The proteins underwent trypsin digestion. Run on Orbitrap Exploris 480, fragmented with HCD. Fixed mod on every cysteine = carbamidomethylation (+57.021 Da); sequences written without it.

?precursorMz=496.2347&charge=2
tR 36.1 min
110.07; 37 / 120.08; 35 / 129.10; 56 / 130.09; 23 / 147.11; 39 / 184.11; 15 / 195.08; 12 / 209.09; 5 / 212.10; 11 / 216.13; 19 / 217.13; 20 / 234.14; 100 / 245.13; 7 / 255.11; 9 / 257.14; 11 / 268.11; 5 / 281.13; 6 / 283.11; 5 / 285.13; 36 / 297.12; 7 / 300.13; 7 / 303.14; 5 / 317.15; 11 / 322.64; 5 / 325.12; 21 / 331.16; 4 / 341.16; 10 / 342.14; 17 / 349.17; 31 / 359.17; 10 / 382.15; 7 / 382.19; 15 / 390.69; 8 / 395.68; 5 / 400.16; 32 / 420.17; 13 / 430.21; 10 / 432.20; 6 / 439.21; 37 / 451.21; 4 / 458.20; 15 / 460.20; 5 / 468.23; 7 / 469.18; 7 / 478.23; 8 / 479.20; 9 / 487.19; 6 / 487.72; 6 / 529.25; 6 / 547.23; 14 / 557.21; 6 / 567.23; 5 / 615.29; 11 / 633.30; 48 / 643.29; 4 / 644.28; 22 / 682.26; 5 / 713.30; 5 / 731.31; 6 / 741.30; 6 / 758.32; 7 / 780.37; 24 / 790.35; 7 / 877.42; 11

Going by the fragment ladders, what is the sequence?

The 2+ precursor ion, m/z 496.2347, has neutral mass 990.455 Da.

Stepping through the y ions from the C-terminus, beginning from water plus a proton (19.018):
y1 147.11: +128.09 = K
y2 234.14: +87.03 = S
y3 349.17: +115.03 = a mass that would fit D
y5 633.30: +284.13 = a gap, perhaps F + H
y6 780.37: +147.07 = F
y7 877.42: +97.05 = P
Last y ion to MH+: 114.04 = N

b ladder (N-terminus first), start = proton (1.007):
b2 212.10: +211.09 = a gap, perhaps N + P
b3 359.17: +147.07 = F
b5 643.29: +284.12 = a gap, perhaps F + H
b6 758.32: +115.03 = a mass that would fit D
From the final b ion to the full peptide (MH+, water subtracted): 215.13 = a gap, perhaps K + S

Together the steps give NPF{284.12}{115.03}SK, with each open stretch written as its mass.

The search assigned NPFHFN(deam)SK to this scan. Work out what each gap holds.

HF weighs 284.127, for the gap of 284.12.
N(deam) weighs 115.027, for the gap of 115.03.
Whole peptide: calculated 990.456 Da, measured 990.455.

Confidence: confident
Identified fragments: y(2) at 234.14, y(1)-H2O at 129.10, y(5) at 633.30, y(1) at 147.11, H immonium at 110.07, y(7) 2+ at 439.21, int. FH at 285.13, F immonium at 120.08, int. HFN(deam) at 400.16, y(3) at 349.17, y(6) at 780.37, y(1)-NH3 at 130.09, int. PFHFN(deam) at 644.28, int. PF-CO at 217.13, y(2)-H2O at 216.13, b(3)-NH3 at 342.14, a(2) at 184.11, int. PFH at 382.19, int. FHFN(deam) at 547.23, b(2)-NH3 at 195.08, y(7) at 877.42, int. FH-CO at 257.14, y(5)-H2O at 615.29, b(2) at 212.10, y(5) 2+ at 317.15, b(3)-H2O at 341.16, y(7)-H2O 2+ at 430.21, b(3) at 359.17, b(4)-NH3 at 479.20, y(6) 2+ at 390.69, y(4)-H2O at 478.23, b(6) at 758.32, int. PF at 245.13, int. FHF at 432.20, p-NH3 2+ at 487.72, int. PFHF at 529.25, int. PFHFN(deam)S at 731.31, int. HFN(deam)S at 487.19, b(6)-NH3 at 741.30, b(5) at 643.29, y(3)-H2O at 331.16